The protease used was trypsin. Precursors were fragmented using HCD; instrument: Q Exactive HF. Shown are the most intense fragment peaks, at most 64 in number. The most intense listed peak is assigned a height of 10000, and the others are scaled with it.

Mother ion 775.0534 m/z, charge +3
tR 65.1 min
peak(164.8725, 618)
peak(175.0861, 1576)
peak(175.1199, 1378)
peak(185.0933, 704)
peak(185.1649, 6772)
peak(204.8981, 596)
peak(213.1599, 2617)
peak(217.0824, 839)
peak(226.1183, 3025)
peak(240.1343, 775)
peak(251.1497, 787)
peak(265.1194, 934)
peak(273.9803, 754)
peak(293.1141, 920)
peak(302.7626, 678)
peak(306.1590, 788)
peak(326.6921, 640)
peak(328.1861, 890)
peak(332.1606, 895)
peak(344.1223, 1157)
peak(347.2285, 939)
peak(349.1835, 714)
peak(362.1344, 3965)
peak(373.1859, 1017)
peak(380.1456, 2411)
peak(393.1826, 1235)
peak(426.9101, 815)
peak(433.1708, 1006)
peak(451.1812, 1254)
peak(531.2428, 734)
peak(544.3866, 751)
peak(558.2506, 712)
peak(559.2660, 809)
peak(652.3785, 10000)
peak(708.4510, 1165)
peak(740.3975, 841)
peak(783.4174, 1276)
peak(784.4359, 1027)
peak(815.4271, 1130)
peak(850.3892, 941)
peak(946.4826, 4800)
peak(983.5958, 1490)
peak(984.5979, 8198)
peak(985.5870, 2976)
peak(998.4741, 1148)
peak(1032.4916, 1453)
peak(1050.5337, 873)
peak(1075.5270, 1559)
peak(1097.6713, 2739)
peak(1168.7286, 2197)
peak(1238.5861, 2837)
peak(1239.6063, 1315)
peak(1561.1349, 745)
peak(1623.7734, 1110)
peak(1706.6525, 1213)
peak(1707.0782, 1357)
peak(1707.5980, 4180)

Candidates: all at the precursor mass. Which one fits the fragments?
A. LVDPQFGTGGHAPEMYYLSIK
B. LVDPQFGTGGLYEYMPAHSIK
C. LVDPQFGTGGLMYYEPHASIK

B, that is, LVDPQFGTGGLYEYMPAHSIK. Matched fragment ions of the b and y series: 6 for A, 12 for B and 9 for C.

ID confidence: 0.99
Peak assignments: y3 (347.23) | y6 (652.38) | y6++ (326.69) | y7 (783.42) | y8 (946.48) | y9 (1075.53) | y10 (1238.59) | y15 (1623.77) | y18++ (998.47) | b2 (213.16) | b3 (328.19) | b19++ (1032.49) | a2 (185.16) | PQF internal (373.19)